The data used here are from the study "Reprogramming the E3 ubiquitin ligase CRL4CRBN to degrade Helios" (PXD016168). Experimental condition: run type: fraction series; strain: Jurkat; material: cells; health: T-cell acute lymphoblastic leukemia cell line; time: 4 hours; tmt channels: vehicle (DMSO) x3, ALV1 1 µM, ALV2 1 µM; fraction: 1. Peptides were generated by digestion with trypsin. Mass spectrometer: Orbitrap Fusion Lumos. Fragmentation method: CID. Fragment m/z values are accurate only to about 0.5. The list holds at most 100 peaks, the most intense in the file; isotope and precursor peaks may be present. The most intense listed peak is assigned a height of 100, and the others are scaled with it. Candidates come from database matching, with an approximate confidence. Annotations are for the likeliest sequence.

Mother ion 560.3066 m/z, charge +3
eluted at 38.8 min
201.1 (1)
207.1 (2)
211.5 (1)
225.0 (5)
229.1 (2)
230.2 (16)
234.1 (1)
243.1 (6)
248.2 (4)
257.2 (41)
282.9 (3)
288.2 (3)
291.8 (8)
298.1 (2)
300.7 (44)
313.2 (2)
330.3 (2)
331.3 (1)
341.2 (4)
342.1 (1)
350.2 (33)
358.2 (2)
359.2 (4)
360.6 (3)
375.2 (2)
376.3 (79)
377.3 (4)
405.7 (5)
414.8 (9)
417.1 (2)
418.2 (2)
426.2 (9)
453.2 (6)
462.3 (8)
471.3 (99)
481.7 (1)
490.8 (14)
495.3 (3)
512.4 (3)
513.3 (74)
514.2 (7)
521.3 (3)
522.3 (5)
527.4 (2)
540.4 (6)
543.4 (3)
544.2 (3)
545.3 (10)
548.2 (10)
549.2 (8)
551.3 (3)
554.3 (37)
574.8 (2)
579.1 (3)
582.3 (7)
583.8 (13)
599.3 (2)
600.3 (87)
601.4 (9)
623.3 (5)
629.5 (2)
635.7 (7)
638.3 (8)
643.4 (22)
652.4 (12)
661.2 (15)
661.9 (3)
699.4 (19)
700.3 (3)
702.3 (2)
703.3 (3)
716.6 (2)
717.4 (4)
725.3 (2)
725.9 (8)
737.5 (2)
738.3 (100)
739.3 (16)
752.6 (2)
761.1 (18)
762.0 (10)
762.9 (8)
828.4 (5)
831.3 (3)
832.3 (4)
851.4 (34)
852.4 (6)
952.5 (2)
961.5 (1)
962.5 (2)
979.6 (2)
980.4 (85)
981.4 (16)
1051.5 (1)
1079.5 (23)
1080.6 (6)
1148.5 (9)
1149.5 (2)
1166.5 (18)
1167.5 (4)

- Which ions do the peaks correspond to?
  - 376.3: y1 +K[TMT6plex]
- 513.3: y2 +H
- 257.2: y2++
- 600.3: y3 +S
- 300.7: y3++
- 699.4: y4 +V
- 350.2: y4++
- 828.4: y5 +E
- 414.8: y5++
- 471.3: y6++ +L
- 661.2: y9++ +YTD
- 359.2: b1 +[TMT6plex]-E
- 522.3: b2 +Y
- 623.3: b3 +T
- 738.3: b4 +D
- 851.4: b5 +L
- 426.2: b5++
- 980.4: b6 +E
- 490.8: b6++
- 1079.5: b7 +V
- 540.4: b7++
- 1166.5: b8 +S
- 583.8: b8++
- 495.3: y2-H2O
- 582.3: y3-H2O
- 462.3: y6-H2O++
- 1148.5: b8-H2O
- 574.8: b8-H2O++
- 643.4: b9-H2O++
- 554.3: precursor-H2O+++
- 377.3: y1 iso1
- 514.2: y2 iso1
- 601.4: y3 iso1
- 700.3: y4 iso1
- 739.3: b4 iso1
- 852.4: b5 iso1
- 981.4: b6 iso1
- 1080.6: b7 iso1
- 1149.5: b8-H2O iso1
- 1167.5: b8 iso1

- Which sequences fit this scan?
  [TMT6plex]-EYTDLEVSHK[TMT6plex], probability 0.99

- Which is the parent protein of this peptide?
  Reticulon-4 (RTN4, Q9NQC3), residues 888 to 897.

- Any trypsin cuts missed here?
  None present.